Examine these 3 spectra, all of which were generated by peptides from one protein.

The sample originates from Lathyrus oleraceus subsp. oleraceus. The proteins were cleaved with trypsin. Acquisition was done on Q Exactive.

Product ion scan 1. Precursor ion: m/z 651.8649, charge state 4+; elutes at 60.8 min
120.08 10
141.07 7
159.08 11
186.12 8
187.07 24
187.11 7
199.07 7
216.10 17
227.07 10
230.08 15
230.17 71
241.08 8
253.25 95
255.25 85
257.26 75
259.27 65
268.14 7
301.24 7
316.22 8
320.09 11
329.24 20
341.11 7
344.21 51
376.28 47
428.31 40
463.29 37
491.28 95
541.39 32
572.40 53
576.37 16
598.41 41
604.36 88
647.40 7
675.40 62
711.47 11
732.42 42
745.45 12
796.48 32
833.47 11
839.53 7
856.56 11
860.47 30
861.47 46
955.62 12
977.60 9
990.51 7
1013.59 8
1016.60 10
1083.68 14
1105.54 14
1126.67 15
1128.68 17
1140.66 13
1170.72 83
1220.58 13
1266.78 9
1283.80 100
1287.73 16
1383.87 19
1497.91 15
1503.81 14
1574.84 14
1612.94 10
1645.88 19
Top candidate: (tmt)-VVIGM(ox)DVAASEFYK(tmt)EDK(tmt) (fairly high)
Identified fragments: 120.08 -> immonium F; 230.17 -> tag ion; 301.24 -> a1; 329.24 -> b1; 376.28 -> y1; 428.31 -> b2; 541.39 -> b3; 598.41 -> b4; 745.45 -> b5; 796.48 -> b6-CH4SO; 860.47 -> b6; 977.60 -> y4; 1140.66 -> y5; 1287.73 -> y6; 1503.81 -> y8; 1574.84 -> y9; 1645.88 -> y10
Probable second peptide in the scan: (tmt)-NFLAGEEDNVISQVQRPVK(tmt) (4+), giving 491.28 -> b2; 572.40 -> y3; 604.36 -> b3; 675.40 -> b4; 732.42 -> b5; 856.56 -> y5; 861.47 -> b6; 955.62 -> y6; 990.51 -> b7; 1083.68 -> y7; 1105.54 -> b8; 1170.72 -> y8; 1283.80 -> y9

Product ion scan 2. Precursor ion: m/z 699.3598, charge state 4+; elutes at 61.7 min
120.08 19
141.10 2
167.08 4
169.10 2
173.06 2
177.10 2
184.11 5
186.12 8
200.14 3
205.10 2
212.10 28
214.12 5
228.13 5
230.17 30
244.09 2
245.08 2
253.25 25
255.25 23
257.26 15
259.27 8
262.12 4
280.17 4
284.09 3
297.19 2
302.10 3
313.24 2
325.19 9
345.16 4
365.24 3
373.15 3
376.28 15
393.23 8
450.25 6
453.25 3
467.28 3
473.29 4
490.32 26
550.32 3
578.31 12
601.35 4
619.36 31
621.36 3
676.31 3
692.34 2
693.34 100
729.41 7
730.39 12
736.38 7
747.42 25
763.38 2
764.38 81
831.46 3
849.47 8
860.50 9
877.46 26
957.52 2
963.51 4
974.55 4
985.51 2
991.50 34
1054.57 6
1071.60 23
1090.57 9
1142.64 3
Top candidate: (tmt)-YGQDAINVGDEGGFAPNIQENK(tmt) (high)
Identified fragments: 120.08 -> immonium F; 141.10 -> int. AP-CO; 169.10 -> int. AP; 173.06 -> int. GD; 177.10 -> int. GF-CO; 184.11 -> int. PN-CO; 186.12 -> int. NV-CO; 200.14 -> int. IN-CO; 205.10 -> int. GF; 212.10 -> int. PN; 214.12 -> int. NV; 228.13 -> int. IN; 230.17 -> tag ion; 244.09 -> int. QD; 245.08 -> int. DE; 262.12 -> int. GGF; 284.09 -> int. GDE-H2O; 302.10 -> int. GDE; 325.19 -> int. PNI; 365.24 -> a1; 376.28 -> y1; 393.23 -> b1; 450.25 -> b2; 453.25 -> int. PNIQ; 473.29 -> y2-NH3; 490.32 -> y2; 550.32 -> a3; 578.31 -> b3; 601.35 -> y3-H2O; 619.36 -> y3; 676.31 -> b4-NH3; 693.34 -> b4; 729.41 -> y4-H2O; 730.39 -> y4-NH3; 736.38 -> a5; 747.42 -> y4; 764.38 -> b5; 849.47 -> a6; 860.50 -> y5; 877.46 -> b6; 957.52 -> y6-NH3; 963.51 -> a7; 974.55 -> y6; 991.50 -> b7; 1054.57 -> y7-NH3; 1071.60 -> y7; 1090.57 -> b8; 1142.64 -> y8

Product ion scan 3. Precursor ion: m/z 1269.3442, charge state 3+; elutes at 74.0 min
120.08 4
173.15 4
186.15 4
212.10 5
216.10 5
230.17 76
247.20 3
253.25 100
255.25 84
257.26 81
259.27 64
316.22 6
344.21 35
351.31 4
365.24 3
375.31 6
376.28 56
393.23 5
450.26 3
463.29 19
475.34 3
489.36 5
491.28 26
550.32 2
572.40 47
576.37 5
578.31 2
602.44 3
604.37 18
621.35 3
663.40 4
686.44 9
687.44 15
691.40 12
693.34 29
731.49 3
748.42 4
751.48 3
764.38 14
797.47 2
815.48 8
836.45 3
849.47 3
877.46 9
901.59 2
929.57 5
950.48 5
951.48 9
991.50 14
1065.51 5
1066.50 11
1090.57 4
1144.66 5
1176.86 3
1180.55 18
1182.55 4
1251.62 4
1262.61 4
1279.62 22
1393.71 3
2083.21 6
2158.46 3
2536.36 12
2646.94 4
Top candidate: (tmt)-YGQDAINVGDEGGFAPNIQENK(tmt)EGLELLK(tmt) (high)
Identified fragments: 120.08 -> immonium F; 230.17 -> tag ion; 365.24 -> a1; 376.28 -> y1; 393.23 -> b1; 450.26 -> b2; 489.36 -> y2; 550.32 -> a3; 578.31 -> b3; 602.44 -> y3; 693.34 -> b4; 731.49 -> y4; 751.48 -> y9^2; 764.38 -> b5; 849.47 -> a6; 877.46 -> b6; 901.59 -> y6; 991.50 -> b7; 1090.57 -> b8; 1262.61 -> b10; 2083.21 -> y14

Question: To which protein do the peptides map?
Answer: phosphopyruvate hydratase (KIW84_031434, A0A9D4XT24, Pisum sativum).

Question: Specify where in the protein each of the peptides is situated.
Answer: YGQDAINVGDEGGFAPNIQENK (205-226), YGQDAINVGDEGGFAPNIQENKEGLELLK (205-233), VVIGMDVAASEFYKEDK (245-261).

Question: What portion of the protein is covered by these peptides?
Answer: The peptides include 46 of the 444 residues of the protein (10%).